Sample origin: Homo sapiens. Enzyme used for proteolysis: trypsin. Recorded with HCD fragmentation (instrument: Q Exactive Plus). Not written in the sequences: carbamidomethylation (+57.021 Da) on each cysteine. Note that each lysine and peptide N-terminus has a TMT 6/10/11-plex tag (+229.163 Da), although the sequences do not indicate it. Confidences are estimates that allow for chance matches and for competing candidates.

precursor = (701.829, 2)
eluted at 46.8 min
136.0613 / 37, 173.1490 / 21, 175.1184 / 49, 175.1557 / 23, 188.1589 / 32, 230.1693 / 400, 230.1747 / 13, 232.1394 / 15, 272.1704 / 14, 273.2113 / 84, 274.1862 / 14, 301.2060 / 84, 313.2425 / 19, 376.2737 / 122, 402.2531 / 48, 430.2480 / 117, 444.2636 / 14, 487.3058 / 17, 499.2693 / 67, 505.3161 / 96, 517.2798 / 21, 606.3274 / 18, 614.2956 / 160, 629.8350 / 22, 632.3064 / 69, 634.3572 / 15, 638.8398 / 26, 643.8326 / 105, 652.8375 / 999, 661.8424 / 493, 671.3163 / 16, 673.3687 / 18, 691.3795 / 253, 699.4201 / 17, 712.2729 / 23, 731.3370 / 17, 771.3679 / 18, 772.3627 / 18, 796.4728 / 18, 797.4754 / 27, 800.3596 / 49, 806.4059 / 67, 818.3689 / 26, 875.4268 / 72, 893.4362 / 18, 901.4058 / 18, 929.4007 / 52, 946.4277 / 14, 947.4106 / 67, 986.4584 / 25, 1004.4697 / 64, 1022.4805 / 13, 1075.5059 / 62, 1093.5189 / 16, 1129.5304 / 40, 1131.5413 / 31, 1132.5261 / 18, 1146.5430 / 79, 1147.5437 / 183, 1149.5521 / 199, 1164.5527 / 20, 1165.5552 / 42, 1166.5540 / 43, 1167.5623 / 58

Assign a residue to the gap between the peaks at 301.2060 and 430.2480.
The peaks are 129.0420 apart, matching glutamate (E) with residue mass 129.0426.

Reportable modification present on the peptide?
Yes. Reportable: phosphorylation on S3.

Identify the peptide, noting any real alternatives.
1) AES[+79.9663]DGEEK 99%

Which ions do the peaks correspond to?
{"230.1693": "tag ion", "273.2113": "a1", "301.2060": "b1", "376.2737": "y1", "402.2531": "a2", "430.2480": "b2", "487.3058": "y2-H2O", "499.2693": "b3-H3PO4", "505.3161": "y2", "614.2956": "b4-H3PO4", "634.3572": "y3", "652.8375": "prec-H3PO4^2+", "671.3163": "b5-H3PO4", "673.3687": "y4-H2O", "691.3795": "y4", "712.2729": "b4", "800.3596": "b6-H3PO4", "806.4059": "y5", "875.4268": "y6-H3PO4", "929.4007": "b7-H3PO4", "1004.4697": "y7-H3PO4"}